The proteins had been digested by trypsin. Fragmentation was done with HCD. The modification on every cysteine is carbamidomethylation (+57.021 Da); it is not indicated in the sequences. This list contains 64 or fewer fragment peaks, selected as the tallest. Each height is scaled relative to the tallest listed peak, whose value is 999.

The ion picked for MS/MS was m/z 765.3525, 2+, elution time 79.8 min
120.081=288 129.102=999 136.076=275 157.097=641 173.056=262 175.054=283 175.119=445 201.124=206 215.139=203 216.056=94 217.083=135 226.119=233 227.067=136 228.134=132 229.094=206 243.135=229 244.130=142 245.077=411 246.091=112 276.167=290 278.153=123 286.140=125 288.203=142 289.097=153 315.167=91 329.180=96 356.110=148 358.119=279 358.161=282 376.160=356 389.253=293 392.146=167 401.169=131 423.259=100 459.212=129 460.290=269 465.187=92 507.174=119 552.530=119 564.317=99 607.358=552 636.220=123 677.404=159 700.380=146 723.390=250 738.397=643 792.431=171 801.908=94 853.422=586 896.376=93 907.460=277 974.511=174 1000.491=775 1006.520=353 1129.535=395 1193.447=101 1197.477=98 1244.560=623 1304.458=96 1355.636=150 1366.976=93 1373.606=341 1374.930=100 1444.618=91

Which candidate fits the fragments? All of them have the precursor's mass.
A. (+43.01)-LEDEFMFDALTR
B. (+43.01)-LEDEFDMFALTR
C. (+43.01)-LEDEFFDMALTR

Answer: B, (+43.01)-LEDEFDMFALTR. Ion matches (b and y): 12 for A, 14 for B and 12 for C.

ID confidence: almost certain, 99%
Assignments: a1 = 129.102, y8 = 1000.491, y6 = 738.397, b1 = 157.097, y10 = 1244.560, y7 = 853.422, y5 = 607.358, y1 = 175.119, internal ED = 245.077, y9 = 1129.535, y11 = 1373.606, y3 = 389.253, y2 = 276.167, Imm-F = 120.081, y4 = 460.290, internal LT = 215.139, internal DEF = 392.146, internal ED-H2O = 227.067, internal ED-CO = 217.083, b3 = 401.169, b2 = 286.140, internal DEFD = 507.174